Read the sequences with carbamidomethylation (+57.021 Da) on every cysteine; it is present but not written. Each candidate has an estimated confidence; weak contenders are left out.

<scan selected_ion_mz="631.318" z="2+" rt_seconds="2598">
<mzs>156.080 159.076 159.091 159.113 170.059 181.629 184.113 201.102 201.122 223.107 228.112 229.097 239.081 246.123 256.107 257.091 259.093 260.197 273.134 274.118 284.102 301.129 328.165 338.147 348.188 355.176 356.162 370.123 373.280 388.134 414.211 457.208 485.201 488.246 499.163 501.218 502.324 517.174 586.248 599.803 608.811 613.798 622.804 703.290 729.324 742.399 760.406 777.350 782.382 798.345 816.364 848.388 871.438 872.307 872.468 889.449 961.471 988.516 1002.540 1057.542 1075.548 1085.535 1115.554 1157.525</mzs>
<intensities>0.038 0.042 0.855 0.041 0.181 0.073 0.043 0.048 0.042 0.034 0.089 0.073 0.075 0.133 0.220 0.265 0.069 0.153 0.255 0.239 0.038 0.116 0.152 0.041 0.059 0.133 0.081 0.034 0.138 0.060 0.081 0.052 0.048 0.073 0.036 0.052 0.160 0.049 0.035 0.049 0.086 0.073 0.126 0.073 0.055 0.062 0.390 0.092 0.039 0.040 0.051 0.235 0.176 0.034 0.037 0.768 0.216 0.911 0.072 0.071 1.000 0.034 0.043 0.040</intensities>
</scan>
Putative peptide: WSVEEEELLK
Probability: 0.99
Mods: none; Explained intensity: 63%; Cleavages seen: 7 of 9; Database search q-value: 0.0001; Protein match: DNA-binding protein REB1 (REB1, P21538); Species: Saccharomyces cerevisiae; Order not shown by the fragments: L9-K10
Fragment assignments: [(159.091, "imm W"), (246.123, "a2"), (256.107, "b2-H2O"), (259.093, "EE internal"), (260.197, "y2"), (274.118, "b2"), (355.176, "b3-H2O"), (370.123, "EEE-H2O internal"), (373.280, "y3"), (388.134, "EEE internal"), (501.218, "EEEL internal"), (502.324, "y4"), (517.174, "EEEE internal"), (622.804, "parent-NH3 2+"), (742.399, "y6-H2O"), (760.406, "y6"), (871.438, "y7-H2O"), (889.449, "y7"), (988.516, "y8"), (1057.542, "y9-H2O"), (1075.548, "y9")]

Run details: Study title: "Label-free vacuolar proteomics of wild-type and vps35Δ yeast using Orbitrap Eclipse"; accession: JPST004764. This sample is of Saccharomyces cerevisiae origin. Vacuole isolation from stationary-phase cells; digestion with the Preomics iST kit; label-free DDA on an Orbitrap Eclipse with FAIMS (-45/-65 V); Proteome Discoverer search against UniProt yeast, 1% FDR. Recorded for this sample: strain: BY4741; material: isolated vacuoles; genotype: vps35 deletion; time: stationary phase. enzyme=trypsin. Recorded with HCD fragmentation (instrument: Orbitrap Eclipse).